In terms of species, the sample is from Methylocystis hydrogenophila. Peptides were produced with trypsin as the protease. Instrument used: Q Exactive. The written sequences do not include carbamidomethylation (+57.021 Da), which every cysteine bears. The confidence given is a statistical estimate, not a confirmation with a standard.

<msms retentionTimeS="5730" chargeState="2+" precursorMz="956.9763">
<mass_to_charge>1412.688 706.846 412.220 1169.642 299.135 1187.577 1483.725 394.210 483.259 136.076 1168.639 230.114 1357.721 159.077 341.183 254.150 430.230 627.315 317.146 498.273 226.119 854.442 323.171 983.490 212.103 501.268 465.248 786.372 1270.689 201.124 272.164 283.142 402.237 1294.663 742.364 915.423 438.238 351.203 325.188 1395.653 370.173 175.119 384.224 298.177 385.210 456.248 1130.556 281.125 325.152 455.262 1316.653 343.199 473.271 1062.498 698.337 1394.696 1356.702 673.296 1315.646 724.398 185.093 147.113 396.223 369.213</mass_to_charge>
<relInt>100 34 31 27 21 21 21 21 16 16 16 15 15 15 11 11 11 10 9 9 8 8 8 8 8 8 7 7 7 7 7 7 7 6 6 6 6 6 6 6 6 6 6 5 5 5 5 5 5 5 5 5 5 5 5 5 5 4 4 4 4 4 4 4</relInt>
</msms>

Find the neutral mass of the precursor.
1911.938 Da, calculated as (m/z − 1.00728) × 2.

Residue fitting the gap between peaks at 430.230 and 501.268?
Measured gap 71.038 versus residue mass 71.037: a match to alanine (A).

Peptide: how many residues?
The peptide has 18 residues.

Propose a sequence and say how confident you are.
1. SAASLAPQGFENIEFGFK (confident)

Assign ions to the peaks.
| m/z | ion |
|---|---|
| 147.113 | y1 |
| 159.077 | b2 |
| 201.124 | int(SL) |
| 212.103 | b3-H2O |
| 226.119 | int(PQ) |
| 230.114 | b3 |
| 283.142 | int(PQG) |
| 299.135 | b4-H2O |
| 317.146 | b4 |
| 343.199 | int(AASL) |
| 351.203 | y3 |
| 369.213 | int(SLAP) |
| 402.237 | a5 |
| 412.220 | b5-H2O |
| 430.230 | b5 |
| 473.271 | a6 |
| 483.259 | b6-H2O |
| 498.273 | y4 |
| 501.268 | b6 |
| 627.315 | y5 |
| 673.296 | int(PQGFEN) |
| 698.337 | y12-NH3(2+) |
| 706.846 | y12(2+) |
| 742.364 | y13(2+) |
| 854.442 | y7 |
| 983.490 | y8 |
| 1130.556 | y9 |
| 1187.577 | y10 |
| 1315.646 | y11 |
| 1316.653 | y11 M+1 |
| 1395.653 | y12-NH3 |
| 1412.688 | y12 |
| 1483.725 | y13 |

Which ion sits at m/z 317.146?
Identity of m/z 317.146: b4 - the first 4 residues (SAAS), charge 1+.

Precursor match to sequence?
The theoretical m/z is 956.9756, which gives an error of +0.7 ppm.

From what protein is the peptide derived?
TonB-dependent siderophore receptor (EHO51_06530, A0A3G8M374, Methylocystis rosea), residues 623 to 640 (shared; other genes: 1).